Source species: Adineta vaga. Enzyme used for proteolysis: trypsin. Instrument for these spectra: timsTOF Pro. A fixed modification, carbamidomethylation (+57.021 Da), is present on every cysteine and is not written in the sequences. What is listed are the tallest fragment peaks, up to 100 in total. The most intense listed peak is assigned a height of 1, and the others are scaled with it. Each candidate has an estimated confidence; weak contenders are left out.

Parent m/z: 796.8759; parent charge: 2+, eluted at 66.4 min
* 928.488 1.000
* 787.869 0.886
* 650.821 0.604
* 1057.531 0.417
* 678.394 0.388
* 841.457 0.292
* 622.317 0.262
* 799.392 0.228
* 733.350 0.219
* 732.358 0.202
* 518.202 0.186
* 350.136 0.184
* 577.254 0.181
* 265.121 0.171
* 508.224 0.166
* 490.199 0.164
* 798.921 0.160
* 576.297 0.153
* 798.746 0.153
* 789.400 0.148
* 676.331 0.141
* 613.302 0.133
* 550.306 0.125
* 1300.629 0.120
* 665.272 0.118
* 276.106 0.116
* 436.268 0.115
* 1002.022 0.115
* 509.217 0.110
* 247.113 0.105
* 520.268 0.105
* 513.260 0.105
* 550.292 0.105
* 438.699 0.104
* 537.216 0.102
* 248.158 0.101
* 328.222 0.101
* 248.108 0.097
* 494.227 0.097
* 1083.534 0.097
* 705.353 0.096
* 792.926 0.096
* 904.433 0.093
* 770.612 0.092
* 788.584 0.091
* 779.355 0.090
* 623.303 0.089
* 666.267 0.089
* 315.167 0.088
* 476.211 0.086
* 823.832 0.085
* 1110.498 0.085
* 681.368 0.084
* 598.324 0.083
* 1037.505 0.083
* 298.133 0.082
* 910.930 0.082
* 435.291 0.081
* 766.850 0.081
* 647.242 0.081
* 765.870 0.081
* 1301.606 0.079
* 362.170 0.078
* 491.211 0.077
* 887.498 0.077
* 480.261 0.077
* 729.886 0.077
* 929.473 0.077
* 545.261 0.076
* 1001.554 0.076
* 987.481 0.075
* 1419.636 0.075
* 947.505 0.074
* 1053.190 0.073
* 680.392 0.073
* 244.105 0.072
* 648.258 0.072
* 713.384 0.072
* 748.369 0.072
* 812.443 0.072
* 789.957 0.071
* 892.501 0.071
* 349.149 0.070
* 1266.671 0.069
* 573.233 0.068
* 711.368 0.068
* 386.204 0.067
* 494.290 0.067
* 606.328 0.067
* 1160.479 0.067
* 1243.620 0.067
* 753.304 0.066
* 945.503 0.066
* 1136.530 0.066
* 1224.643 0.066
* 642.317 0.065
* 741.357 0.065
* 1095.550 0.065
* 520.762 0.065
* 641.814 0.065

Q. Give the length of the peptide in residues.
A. 12 residues long.

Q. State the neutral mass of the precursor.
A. Take the m/z, subtract 1.00728, multiply what remains by 2, and you get 1591.737 Da.

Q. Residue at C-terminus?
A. Arginine (R).

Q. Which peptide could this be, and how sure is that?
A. EYGWESYKEVFR, high, 99%

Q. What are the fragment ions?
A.
  265.121 a2+
  350.136 b3+
  518.202 b4-H2O+
  520.268 y8-H2O++
  520.762 y8-NH3++
  550.292 y4+
  613.302 y9-H2O++
  622.317 y9++
  641.814 y10-H2O++
  642.317 y10-NH3++
  647.242 b5-H2O+
  650.821 y10++
  678.394 y5+
  732.358 y11++
  787.869 precursor-H2O++
  841.457 y6+
  928.488 y7+
  1057.531 y8+
  1243.620 y9+
  1300.629 y10+